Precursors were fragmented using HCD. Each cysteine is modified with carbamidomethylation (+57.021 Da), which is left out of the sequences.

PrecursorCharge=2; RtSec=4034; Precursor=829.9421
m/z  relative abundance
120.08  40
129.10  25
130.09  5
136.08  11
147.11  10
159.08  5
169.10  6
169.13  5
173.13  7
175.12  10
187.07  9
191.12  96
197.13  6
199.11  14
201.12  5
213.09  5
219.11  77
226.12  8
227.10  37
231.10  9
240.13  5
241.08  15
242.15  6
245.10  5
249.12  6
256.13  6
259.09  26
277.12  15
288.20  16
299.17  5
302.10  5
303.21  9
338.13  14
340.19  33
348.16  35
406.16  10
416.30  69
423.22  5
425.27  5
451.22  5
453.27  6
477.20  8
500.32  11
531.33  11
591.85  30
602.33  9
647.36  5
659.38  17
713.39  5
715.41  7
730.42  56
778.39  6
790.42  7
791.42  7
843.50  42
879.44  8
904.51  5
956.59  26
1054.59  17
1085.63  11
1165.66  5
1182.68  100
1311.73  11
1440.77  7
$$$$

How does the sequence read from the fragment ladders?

The neutral mass calculated from the precursor m/z 829.9421 and charge 2+ is 1657.870 Da.

y ladder, starting at 19.018 for water plus a proton, read from the C-terminus:
y1 147.11: +128.09 = K
y2 303.21: +156.10 = R
y3 416.30: +113.09 = L/I
y4 531.33: +115.03 = D
y5 659.38: +128.05 = Q
y6 730.42: +71.04 = A
y7 843.50: +113.08 = L/I
y8 956.59: +113.09 = L/I
y9 1085.63: +129.04 = E
y10 1182.68: +97.05 = P
y11 1311.73: +129.05 = E
y12 1440.77: +129.04 = E
Step from the final y ion to the whole peptide (MH+): 218.11 = tentatively A + F, order unknown

The b series is read from the N-terminus and starts from a proton (1.007):
b2 219.11: +218.10 = tentatively A + F, order unknown
b3 348.16: +129.05 = E
b4 477.20: +129.04 = E

From these steps alone: [gap 218.10]EEPELLAQDLRK. I and L are not distinguished.

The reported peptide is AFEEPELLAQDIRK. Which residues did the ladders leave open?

The gap of 218.10 is AF, calculated 218.106.
Total: 1657.868 Da calculated, 1657.870 Da from the precursor.

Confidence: 99%
Ion assignments:
120.08  immonium F
129.10  y1-H2O
130.09  y1-NH3
147.11  y1
191.12  a2
199.11  int(EP-CO)
219.11  b2
227.10  int(EP)
231.10  int(EE-CO)
241.08  int(EE-H2O)
249.12  int(FE-CO)
259.09  int(EE)
277.12  int(FE)
303.21  y2
340.19  int(PEL)
348.16  b3
406.16  int(FEE)
416.30  y3
453.27  int(PELL)
477.20  b4
531.33  y4
591.85  y10++
647.36  y11-H2O++
659.38  y5
713.39  y6-NH3
730.42  y6
843.50  y7
956.59  y8
1085.63  y9
1165.66  y10-NH3
1182.68  y10
1311.73  y11
1440.77  y12